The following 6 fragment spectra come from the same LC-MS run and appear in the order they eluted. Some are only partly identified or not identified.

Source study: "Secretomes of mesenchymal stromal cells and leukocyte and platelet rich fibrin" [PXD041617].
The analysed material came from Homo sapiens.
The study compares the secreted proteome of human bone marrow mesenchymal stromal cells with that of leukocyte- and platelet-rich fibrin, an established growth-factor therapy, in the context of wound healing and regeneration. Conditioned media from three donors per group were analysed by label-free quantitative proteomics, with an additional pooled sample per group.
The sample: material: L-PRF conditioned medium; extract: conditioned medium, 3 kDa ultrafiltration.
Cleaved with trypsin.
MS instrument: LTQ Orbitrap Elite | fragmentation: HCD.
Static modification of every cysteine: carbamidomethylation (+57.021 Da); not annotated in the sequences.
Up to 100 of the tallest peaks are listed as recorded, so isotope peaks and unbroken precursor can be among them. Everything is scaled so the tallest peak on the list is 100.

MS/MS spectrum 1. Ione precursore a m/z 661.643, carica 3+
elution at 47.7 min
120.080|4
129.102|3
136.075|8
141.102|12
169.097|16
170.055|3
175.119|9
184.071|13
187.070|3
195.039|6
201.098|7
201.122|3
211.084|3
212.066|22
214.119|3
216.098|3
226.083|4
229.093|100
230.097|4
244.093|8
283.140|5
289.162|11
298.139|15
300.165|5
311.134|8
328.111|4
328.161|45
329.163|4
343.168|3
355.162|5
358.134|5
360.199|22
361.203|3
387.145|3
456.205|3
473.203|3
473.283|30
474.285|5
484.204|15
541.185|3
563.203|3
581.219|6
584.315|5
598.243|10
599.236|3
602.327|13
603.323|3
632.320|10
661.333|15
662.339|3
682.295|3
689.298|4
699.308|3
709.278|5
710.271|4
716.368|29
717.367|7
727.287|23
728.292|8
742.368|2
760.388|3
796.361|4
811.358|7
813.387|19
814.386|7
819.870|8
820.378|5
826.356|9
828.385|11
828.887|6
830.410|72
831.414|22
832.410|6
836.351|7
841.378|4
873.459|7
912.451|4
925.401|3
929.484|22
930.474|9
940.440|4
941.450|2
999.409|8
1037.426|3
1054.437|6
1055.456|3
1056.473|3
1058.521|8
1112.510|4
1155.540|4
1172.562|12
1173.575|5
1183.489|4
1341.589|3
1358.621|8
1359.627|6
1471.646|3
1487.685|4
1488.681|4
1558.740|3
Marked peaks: 229.09 b(2) | 830.41 y(7) | 328.16 b(3) | 473.28 y(4) | 716.37 y(6) | 360.20 y(3) | 212.07 b(2)-NH3 | 831.41 y(7) 13C | 929.48 y(8) | 813.39 y(7)-NH3 | 169.10 int PA | 298.14 int PAE | 484.20 int PAEGE | 602.33 y(5) | 141.10 int PA-CO | 1172.56 y(10) | 828.39 y(15)²⁺ | 289.16 y(2) | 598.24 int PAEGEN | 175.12 y(1) | 1058.52 y(9) | 819.87 y(15)-NH3²⁺ | 311.13 b(3)-NH3 | 244.09 int EN | 1358.62 y(12) | 814.39 y(7)-NH3 13C | 201.10 a(2) | 717.37 y(6) 13C | 811.36 b(8) | 1054.44 b(10) | 1359.63 y(12) 13C | 828.89 y(15)²⁺ 13C | 832.41 y(7) 13C2 | 358.13 int NNE | 355.16 int PAEG | 820.38 y(15)-NH3²⁺ 13C | 1173.58 y(10) 13C | 474.29 y(4) 13C | 300.17 a(3) | 584.32 y(5)-H2O | 1488.68 y(13) 13C | 1155.54 y(10)-NH3 | 912.45 y(8)-NH3 | 329.16 b(3) 13C | 230.10 b(2) 13C | 226.08 int EN-H2O | 1487.69 y(13) | 216.10 int EN-CO | 343.17 y(3)-NH3 | 214.12 int NV | 1037.43 b(10)-NH3 | 1341.59 y(12)-NH3 | 187.07 int EG | 211.08 b(2)-H2O | 361.20 y(3) 13C | 925.40 b(9)
Candidate peptides:
#1 NNVPAEGENEVNNELANR 99%
Explained intensity: 75% | Source protein: CYFIP-related Rac1 interactor B (CYRIB, Q9NUQ9) | Observed mass: 1981.907 Da

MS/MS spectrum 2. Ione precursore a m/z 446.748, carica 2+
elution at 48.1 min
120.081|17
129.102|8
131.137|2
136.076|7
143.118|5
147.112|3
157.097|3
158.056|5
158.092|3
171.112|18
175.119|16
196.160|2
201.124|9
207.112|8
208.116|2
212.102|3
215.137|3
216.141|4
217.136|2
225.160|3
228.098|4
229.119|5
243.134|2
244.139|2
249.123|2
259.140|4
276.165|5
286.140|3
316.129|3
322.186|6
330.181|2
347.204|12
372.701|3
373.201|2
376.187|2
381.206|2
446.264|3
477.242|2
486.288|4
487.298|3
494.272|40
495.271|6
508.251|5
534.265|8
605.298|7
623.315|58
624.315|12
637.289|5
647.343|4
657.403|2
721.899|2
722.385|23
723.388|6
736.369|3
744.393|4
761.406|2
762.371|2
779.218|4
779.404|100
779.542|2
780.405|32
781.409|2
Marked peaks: 779.40 y(7) | 623.32 y(5) | 494.27 y(4) | 780.41 y(7) 13C | 722.39 y(6) | 171.11 b(2) | 120.08 imm. F | 175.12 y(1) | 624.32 y(5) 13C | 347.20 y(3) | 201.12 int VE-CO | 129.10 int GV-CO | 605.30 y(5)-H2O | 723.39 y(6) 13C | 495.27 y(4) 13C | 143.12 a(2) | 276.17 y(2) | 229.12 int VE | 259.14 y(2)-NH3 | 157.10 int GV | 286.14 int GVE | 158.09 y(1)-NH3 | 762.37 y(7)-NH3 | 477.24 y(4)-NH3 | 330.18 y(3)-NH3 | 376.19 int VEF | 781.41 y(7) 13C2
Candidate peptides:
#1 IGVEFATR 99%
Explained intensity: 77% | Observed mass: 891.481 Da

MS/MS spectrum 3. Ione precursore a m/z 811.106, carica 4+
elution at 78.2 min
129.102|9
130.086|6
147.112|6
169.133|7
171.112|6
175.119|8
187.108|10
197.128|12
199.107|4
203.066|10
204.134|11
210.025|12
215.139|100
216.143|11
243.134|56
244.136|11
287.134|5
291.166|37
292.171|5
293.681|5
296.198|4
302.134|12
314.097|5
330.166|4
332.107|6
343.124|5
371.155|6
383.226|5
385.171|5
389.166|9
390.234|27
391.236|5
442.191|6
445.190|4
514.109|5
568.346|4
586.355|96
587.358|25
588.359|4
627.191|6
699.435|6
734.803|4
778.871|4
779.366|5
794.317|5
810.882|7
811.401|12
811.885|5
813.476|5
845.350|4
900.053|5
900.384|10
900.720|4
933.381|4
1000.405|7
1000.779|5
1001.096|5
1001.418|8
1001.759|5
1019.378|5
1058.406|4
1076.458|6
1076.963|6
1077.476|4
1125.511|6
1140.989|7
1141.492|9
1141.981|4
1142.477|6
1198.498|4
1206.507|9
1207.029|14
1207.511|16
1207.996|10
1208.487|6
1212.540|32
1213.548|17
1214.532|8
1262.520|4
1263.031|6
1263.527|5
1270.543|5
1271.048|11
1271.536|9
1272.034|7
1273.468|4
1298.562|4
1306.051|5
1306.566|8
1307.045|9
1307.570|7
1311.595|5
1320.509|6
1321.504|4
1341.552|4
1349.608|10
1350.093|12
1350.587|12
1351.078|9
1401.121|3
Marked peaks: 215.14 a(2) | 586.36 y(6) | 243.13 b(2) | 291.17 y(3) | 390.23 y(4) | 587.36 y(6) 13C | 302.13 int SDV | 197.13 int PV | 204.13 y(2) | 216.14 a(2) 13C | 244.14 b(2) 13C | 1271.05 y(21)²⁺ 13C | 187.11 y(2)-NH3 | 203.07 int SD | 900.38 y(23)³⁺ 13C | 1206.51 y(20)²⁺ | 389.17 int SDVS | 129.10 y(1)-H2O | 169.13 int PV-CO | 699.44 y(7) | 332.11 int ESD | 171.11 int TP-CO | 147.11 y(1) | 130.09 y(1)-NH3 | 900.05 y(23)³⁺ | 383.23 int PVVS | 1270.54 y(21)²⁺ | 293.68 y(6)²⁺ | 1306.05 y(22)²⁺ | 292.17 y(3) 13C | 391.24 y(4) 13C | 314.10 int ESD-H2O | 287.13 int SAQ | 813.48 y(8) | 330.17 b(3) | 568.35 y(6)-H2O | 588.36 y(6) 13C2 | 296.20 int PVV | 199.11 int TP | 445.19 b(4) | 900.72 y(23)³⁺ 13C2
Candidate peptides:
#1 LESDVSAQM[+15.9949]EYCRTPCTVSCNIPVVSGK and a calcium ion in place of two protons (+37.947 Da), position not fixed by the fragments 45%
#2 LESDVSAQMEYCRTP[+15.9949]CTVSCNIPVVSGK + a calcium ion in place of two protons (+37.947 Da) (site open) 45%
Source protein: Fibrinogen beta chain (FGB, P02675) | Observed mass: 3240.395 Da

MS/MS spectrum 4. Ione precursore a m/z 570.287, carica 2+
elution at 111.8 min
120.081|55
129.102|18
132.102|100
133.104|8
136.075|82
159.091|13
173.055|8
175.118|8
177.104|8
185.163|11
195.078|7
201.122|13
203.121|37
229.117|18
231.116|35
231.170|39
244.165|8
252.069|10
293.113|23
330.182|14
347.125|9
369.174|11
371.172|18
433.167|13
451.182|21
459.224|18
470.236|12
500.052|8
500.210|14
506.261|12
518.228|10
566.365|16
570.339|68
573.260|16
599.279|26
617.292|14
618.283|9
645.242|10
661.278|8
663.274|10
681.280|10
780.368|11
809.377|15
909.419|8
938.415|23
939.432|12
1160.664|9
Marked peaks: 132.10 y(1) | 136.08 imm. Y | 231.17 y(2) | 203.12 a(2) | 231.12 b(2) | 599.28 b(6)-H2O | 293.11 int YE | 451.18 int ESAY | 229.12 int VE | 459.22 b(4) | 617.29 b(6) | 330.18 b(3) | 201.12 int VE-CO | 780.37 b(7) | 909.42 b(8) | 133.10 y(1) 13C
Candidate peptides:
#1 MVVESAYEVI 99%
Explained intensity: 50% | Source protein: L-lactate dehydrogenase B chain (LDHB, P07195) | Observed mass: 1138.559 Da

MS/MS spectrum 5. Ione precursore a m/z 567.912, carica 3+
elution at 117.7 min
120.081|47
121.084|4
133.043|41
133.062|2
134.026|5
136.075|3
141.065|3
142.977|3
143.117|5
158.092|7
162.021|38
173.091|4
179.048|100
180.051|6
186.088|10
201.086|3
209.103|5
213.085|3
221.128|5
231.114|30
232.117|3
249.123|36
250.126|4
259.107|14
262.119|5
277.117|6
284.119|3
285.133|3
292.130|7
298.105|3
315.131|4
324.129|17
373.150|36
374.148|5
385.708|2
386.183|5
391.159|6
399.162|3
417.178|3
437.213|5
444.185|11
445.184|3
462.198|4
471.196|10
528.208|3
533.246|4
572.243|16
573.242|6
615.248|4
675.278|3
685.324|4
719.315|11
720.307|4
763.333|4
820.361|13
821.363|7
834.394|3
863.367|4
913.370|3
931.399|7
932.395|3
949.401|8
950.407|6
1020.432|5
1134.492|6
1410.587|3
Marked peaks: 179.05 y(1) | 120.08 imm. F | 133.04 imm. C(cam) | 249.12 a(2) | 373.15 b(3)-H2O | 324.13 int HAD | 259.11 b(2)-H2O | 444.19 b(4)-H2O | 471.20 int FHAD | 186.09 int NA | 292.13 y(2) | 158.09 int NA-CO | 391.16 b(3) | 277.12 b(2) | 180.05 y(1) 13C | 209.10 int HA | 437.21 int HADI | 386.18 int TFH | 262.12 int FN | 315.13 int NAE | 533.25 int FTFH | 863.37 y(7) | 462.20 b(4) | 121.08 imm. F 13C | 173.09 int AE-CO | 615.25 y(5) | 250.13 a(2) 13C | 201.09 int AE | 285.13 int FH | 445.18 b(4)-H2O 13C | 1410.59 b(12)
Candidate peptides:
#1 EFNAETFTFHADIC 99%
Explained intensity: 64% | Source protein: Albumin (ALB, P02768) | Observed mass: 1700.714 Da

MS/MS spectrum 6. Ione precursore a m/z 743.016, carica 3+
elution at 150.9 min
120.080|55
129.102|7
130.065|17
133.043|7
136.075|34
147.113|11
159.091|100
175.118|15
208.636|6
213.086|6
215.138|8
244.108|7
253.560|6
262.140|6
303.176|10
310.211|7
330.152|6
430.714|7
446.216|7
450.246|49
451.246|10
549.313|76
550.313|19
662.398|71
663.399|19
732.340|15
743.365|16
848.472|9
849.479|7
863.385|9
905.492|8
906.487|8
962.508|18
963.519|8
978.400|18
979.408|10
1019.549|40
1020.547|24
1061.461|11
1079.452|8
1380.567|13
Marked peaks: 159.09 imm. W | 549.31 y(4) | 662.40 y(5) | 120.08 imm. F | 450.25 y(3) | 1019.55 y(9) | 1020.55 y(9) 13C | 550.31 y(4) 13C | 663.40 y(5) 13C | 962.51 y(8) | 978.40 b(8) | 732.34 b(6) | 175.12 y(1) | 1061.46 b(9)-H2O | 451.25 y(3) 13C | 979.41 b(8) 13C | 303.18 y(2) | 848.47 y(6) | 863.39 b(7) | 963.52 y(8) 13C | 905.49 y(7) | 1079.45 b(9) | 906.49 y(7) 13C | 310.21 b(3) | 133.04 imm. C(cam) | 244.11 int GW | 849.48 y(6) 13C
Candidate peptides:
#1 LPVFCDMDTEGGGWLVFQR 99%
Explained intensity: 81% | Source protein: Ficolin-3 (FCN3, O75636) | Observed mass: 2226.026 Da